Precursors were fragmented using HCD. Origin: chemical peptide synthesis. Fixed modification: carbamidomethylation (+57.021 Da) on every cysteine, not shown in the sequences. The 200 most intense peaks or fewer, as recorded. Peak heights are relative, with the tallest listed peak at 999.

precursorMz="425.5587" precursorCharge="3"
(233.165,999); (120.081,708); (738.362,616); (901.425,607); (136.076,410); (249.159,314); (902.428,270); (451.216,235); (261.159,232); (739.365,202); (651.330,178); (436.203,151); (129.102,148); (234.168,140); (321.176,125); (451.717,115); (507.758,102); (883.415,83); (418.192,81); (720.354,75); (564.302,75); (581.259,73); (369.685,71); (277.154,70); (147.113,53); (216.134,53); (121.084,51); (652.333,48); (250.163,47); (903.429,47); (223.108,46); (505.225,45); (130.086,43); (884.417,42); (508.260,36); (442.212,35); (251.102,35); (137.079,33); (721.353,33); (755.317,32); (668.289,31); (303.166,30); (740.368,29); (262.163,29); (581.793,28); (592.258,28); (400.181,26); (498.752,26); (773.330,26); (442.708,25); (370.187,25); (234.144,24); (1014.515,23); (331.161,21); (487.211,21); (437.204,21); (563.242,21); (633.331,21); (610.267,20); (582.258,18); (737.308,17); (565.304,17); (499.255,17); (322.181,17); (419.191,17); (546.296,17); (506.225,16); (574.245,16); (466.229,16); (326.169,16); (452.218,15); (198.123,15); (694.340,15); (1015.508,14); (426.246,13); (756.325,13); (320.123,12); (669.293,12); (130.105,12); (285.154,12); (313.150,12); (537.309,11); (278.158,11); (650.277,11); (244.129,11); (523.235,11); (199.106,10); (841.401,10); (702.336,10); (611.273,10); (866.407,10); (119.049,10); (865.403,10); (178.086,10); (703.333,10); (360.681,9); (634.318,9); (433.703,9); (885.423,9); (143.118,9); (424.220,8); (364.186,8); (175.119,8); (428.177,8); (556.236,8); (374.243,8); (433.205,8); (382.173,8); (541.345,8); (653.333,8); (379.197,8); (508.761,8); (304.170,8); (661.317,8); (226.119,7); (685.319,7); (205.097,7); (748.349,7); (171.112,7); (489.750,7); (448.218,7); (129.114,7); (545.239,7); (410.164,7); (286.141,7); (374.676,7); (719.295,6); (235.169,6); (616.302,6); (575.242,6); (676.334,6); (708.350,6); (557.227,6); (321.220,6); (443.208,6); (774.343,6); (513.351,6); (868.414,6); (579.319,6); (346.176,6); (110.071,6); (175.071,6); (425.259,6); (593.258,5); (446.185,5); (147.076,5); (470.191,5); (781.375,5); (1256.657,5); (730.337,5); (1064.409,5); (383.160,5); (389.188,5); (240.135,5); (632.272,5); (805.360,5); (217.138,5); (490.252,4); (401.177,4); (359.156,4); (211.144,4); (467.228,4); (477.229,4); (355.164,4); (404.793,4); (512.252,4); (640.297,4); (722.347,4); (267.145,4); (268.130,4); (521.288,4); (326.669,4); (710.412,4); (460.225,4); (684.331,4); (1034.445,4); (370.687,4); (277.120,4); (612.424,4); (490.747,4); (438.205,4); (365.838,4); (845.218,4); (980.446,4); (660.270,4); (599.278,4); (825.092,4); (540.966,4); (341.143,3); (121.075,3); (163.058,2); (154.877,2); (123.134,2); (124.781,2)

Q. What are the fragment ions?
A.
147.113: y1
234.144: y2
321.176: y3
436.203: y4
564.302: y5
651.330: y6
326.169: y6 2+
738.362: y7
369.685: y7 2+
901.425: y8
451.216: y8 2+
1014.515: y9
507.758: y9 2+
261.159: b2
374.243: b3
537.309: b4
129.102: y1-H2O
130.086: y1-NH3
216.134: y2-H2O
303.166: y3-H2O
418.192: y4-H2O
720.354: y7-H2O
360.681: y7-H2O 2+
883.415: y8-H2O
442.212: y8-H2O 2+
498.752: y9-H2O 2+
233.165: a2
147.076: SS-CO internal
175.071: SS internal
223.108: YS-CO internal
244.129: KD internal
249.159: IY-CO internal
251.102: YS internal
277.154: IY internal
313.150: SKD-H2O internal
331.161: SKD internal
346.176: IYS-H2O internal
364.186: IYS internal
424.220: FIY internal
466.229: YSSK internal
120.081: imm. F
136.076: imm. Y
121.084: imm. F M+1
130.105: y1-H2O M+1
137.079: imm. Y M+1
217.138: y2-H2O M+1
234.168: a2 M+1
235.169: a2 M+2
250.163: IY-CO internal M+1
262.163: b2 M+1
278.158: IY internal M+1
304.170: y3-H2O M+1
322.181: y3 M+1
326.669: y6 2+ M+1
370.187: y7 2+ M+1
370.687: y7 2+ M+2
419.191: y4-H2O M+1
437.204: y4 M+1
438.205: y4 M+2
451.717: y8 2+ M+1
452.218: y8 2+ M+2
467.228: YSSK internal M+1
499.255: y9-H2O 2+ M+1
508.260: y9 2+ M+1
508.761: y9 2+ M+2
565.304: y5 M+1
652.333: y6 M+1
653.333: y6 M+2
721.353: y7-H2O M+1
739.365: y7 M+1
740.368: y7 M+2
884.417: y8-H2O M+1
885.423: y8-H2O M+2
902.428: y8 M+1
903.429: y8 M+2

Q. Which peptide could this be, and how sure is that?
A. LFIYSSKDSSK (prob. 0.99)

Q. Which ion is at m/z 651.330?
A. Ion y6 is the peak at m/z 651.330: the last 6 residues (SKDSSK), charge 1+.

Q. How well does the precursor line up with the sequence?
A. Taking 425.5591 as the calculated m/z, the error equals -0.9 ppm.

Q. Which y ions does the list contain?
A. y1, y2, y3, y4, y5, y6, y7, y8 and y9.